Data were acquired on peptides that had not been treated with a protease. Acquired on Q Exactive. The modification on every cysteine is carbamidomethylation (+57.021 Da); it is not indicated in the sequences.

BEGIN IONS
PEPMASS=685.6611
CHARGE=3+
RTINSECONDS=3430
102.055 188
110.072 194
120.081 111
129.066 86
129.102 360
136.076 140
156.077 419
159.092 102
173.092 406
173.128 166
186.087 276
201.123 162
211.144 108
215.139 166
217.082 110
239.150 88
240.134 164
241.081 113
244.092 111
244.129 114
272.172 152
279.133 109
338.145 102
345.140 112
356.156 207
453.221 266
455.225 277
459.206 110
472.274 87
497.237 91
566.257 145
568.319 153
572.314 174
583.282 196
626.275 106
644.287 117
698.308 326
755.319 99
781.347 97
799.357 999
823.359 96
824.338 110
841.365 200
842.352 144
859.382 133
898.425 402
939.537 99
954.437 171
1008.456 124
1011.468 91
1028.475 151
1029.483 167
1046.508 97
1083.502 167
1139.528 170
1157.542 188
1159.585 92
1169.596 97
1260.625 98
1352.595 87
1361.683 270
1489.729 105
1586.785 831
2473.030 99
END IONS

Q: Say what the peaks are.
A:
| m/z | ion |
|---|---|
| 102.055 | immonium E |
| 110.072 | immonium H |
| 120.081 | b_2-H2O^2+ |
| 156.077 | y_1 |
| 173.128 | SL-CO internal |
| 186.087 | GQ internal |
| 201.123 | SL internal |
| 217.082 | ES internal |
| 239.150 | b_2-H2O |
| 240.134 | b_2-NH3 |
| 244.092 | DQ internal |
| 338.145 | y_3-H2O |
| 345.140 | TDQ internal |
| 356.156 | y_3 |
| 455.225 | y_4 |
| 459.206 | EESL internal |
| 497.237 | b_4-NH3 |
| 566.257 | y_5-NH3 |
| 583.282 | y_5 |
| 626.275 | b_5-NH3 |
| 698.308 | y_6 |
| 755.319 | b_6-NH3 |
| 781.347 | y_7-H2O |
| 799.357 | y_7 |
| 841.365 | b_7-H2O |
| 842.352 | b_7-NH3 |
| 859.382 | b_7 |
| 898.425 | y_8 |
| 1011.468 | b_9-H2O |
| 1029.483 | b_9 |
| 1083.502 | y_10 |
| 1139.528 | b_10-H2O |
| 1157.542 | b_10 |

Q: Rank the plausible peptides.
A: QKQEEESLGQVTDQVEAH - 99%

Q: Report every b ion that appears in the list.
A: b7, b9 and b10.